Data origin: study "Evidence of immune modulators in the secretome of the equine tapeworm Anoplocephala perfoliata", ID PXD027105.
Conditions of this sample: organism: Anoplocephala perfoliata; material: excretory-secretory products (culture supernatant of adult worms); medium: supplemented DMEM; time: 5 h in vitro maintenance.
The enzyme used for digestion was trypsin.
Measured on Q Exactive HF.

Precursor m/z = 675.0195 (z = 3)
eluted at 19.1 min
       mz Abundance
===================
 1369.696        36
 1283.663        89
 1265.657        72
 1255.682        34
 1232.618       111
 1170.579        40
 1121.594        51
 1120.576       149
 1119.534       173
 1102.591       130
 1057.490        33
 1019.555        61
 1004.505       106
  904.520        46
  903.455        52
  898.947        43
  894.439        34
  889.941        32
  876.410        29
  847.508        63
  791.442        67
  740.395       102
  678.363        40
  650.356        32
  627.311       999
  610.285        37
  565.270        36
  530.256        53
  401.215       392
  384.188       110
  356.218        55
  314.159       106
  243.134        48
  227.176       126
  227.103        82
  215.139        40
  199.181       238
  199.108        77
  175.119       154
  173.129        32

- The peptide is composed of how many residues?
  It contains 17 residues.

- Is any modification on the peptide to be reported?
  Yes. Modification(s): deamidation on Q16.

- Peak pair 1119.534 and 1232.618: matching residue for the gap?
  The residue mass of leucine or isoleucine (L/I) is 113.084, which matches the gap of 113.084.

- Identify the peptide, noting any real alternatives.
  ILELANHLDTYIPEPQ(+0.98)R, probability 95%

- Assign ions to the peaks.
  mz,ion
175.119,y1
199.108,internal PE-28
199.181,a2
215.139,internal LE-28
227.103,internal PE
227.176,b2
243.134,internal LE
314.159,y5^2
356.218,b3
384.188,y3-17
401.215,y3
530.256,y4
610.285,y5-17
627.311,y5
740.395,y6
791.442,b7
889.941,y15-18^2
898.947,y15^2
903.455,y7
904.520,b8
1004.505,y8
1019.555,b9
1102.591,b10-18
1119.534,y9
1232.618,y10
1265.657,b11-18
1283.663,b11

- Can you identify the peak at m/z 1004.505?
  The signal at m/z 1004.505 corresponds to y8, namely the last 8 residues (TYIPEPQR), charge 1+.

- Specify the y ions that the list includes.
  y1, y3, y4, y5, y6, y7, y8, y9, y10 and y15.

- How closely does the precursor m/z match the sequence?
  The theoretical m/z is 675.0213, which gives an error of -2.7 ppm.